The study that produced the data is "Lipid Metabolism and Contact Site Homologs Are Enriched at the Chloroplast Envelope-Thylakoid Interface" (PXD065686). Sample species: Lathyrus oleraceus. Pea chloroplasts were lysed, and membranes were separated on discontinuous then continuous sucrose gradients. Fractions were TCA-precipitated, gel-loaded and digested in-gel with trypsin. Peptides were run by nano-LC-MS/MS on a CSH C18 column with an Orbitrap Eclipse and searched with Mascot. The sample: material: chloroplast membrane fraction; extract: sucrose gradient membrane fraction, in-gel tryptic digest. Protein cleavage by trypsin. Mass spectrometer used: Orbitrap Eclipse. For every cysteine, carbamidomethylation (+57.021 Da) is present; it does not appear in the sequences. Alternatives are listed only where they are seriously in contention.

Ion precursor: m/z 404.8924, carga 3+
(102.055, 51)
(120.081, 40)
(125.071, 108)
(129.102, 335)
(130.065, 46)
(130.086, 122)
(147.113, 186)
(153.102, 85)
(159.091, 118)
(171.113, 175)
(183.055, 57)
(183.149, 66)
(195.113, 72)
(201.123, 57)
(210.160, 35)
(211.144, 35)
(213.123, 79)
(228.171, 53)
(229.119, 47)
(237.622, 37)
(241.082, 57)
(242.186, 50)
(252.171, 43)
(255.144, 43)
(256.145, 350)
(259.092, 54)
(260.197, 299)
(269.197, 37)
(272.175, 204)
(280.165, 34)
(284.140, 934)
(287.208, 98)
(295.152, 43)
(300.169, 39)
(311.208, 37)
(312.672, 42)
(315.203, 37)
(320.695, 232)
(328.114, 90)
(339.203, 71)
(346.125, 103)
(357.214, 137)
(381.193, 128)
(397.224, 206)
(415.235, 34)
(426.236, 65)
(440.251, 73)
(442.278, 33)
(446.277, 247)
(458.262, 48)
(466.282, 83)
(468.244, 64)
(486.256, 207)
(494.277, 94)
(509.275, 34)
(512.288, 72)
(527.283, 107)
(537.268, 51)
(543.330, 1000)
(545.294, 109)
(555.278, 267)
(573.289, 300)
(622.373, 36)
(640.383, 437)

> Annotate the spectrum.
147.113 = y1 | 260.197 = y2 | 446.277 = y3 | 543.330 = y4 | 640.383 = y5 | 320.695 = y5++ | 228.171 = b2 | 357.214 = b3 | 486.256 = b4 | 573.289 = b5 | 129.102 = y1-H2O | 130.086 = y1-NH3 | 242.186 = y2-H2O | 210.160 = b2-H2O | 211.144 = b2-NH3 | 339.203 = b3-H2O | 468.244 = b4-H2O | 555.278 = b5-H2O | 458.262 = a4 | 545.294 = a5 | 195.113 = int(PP) | 201.123 = int(VE-CO) | 229.119 = int(VE) | 241.082 = int(EE-H2O) | 256.145 = int(PW-CO) | 259.092 = int(EE) | 272.175 = int(WI-CO) | 284.140 = int(PW) | 300.169 = int(WI) | 328.114 = int(EES-H2O) | 346.125 = int(EES) | 381.193 = int(PPW) | 397.224 = int(PWI) | 494.277 = int(PPWI) | 102.055 = immonium E | 159.091 = immonium W

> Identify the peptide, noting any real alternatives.
KVEESPPWIK
Chance of being right: 99%

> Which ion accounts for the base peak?
The identity of the m/z 543.330 peak is y4: the last 4 residues (PWIK), charge 1+.

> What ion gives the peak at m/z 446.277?
Identity of m/z 446.277: y3 - the last 3 residues (WIK), charge 1+.

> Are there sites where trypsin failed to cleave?
After K1; 1 in total.